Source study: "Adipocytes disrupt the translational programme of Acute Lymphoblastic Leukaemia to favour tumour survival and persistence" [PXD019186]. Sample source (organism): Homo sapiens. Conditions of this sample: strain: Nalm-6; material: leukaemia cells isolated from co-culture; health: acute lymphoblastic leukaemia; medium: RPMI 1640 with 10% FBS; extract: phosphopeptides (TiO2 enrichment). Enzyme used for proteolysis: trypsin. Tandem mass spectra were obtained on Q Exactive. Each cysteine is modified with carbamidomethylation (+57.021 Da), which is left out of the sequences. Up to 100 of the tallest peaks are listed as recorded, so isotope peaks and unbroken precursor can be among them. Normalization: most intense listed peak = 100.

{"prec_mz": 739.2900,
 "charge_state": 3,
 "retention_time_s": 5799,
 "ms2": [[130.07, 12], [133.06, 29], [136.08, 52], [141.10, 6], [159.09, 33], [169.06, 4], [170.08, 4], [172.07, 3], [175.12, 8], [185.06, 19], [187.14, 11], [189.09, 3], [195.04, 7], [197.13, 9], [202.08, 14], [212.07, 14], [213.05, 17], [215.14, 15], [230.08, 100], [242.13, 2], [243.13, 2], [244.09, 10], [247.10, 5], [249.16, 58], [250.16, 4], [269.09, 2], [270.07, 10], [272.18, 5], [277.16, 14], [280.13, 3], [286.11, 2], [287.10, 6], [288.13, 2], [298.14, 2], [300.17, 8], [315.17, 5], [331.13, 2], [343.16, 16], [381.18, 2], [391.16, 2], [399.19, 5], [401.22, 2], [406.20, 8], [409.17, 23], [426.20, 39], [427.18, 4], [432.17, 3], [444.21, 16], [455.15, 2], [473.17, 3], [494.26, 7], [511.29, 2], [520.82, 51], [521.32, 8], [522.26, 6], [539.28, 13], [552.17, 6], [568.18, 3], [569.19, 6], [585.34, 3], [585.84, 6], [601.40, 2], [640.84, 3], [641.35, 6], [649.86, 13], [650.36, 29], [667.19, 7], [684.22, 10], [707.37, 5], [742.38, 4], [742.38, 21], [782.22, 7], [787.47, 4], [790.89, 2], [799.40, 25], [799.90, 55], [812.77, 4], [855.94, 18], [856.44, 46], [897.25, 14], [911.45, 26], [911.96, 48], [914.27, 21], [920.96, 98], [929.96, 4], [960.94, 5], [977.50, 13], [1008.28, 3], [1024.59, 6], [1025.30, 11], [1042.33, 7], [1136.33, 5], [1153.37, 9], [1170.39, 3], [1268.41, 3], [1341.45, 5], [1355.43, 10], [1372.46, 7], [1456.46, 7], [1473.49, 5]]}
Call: DNLTLWTSDQQDDDGGEGNN with a sodium ion in place of a proton (+21.982 Da) (unlocalised) (confidence 90%)
Source protein: 14-3-3 protein gamma (YWHAG, P61981) | Protein's organism: Homo sapiens | Measured neutral mass: 2214.848 Da
Ions assigned: b2 at 230.08, b4-H2O at 426.20, Imm-W at 159.09, y1 at 133.06, y9 at 914.27, b2-NH3 at 213.05, b3 at 343.16, b4 at 444.21, a2 at 202.08, y9-NH3 at 897.25, b2-H2O at 212.07, b5-H2O at 539.28, y10-NH3 at 1025.30, y13-NH3 at 1355.43, y7 at 684.22, y11-NH3 at 1153.37, y10 at 1042.33, y8-NH3 at 782.22, y14-NH3 at 1456.46, y13 at 1372.46, y7-NH3 at 667.19, y6 at 569.19, y3-NH3 at 287.10, y6-NH3 at 552.17, y2 at 247.10, y14 at 1473.49, a3 at 315.17, b4-NH3 at 427.18, y11 at 1170.39, internal TSDQ at 432.17, internal TLW at 401.22, internal SDQ at 331.13, y4 at 455.15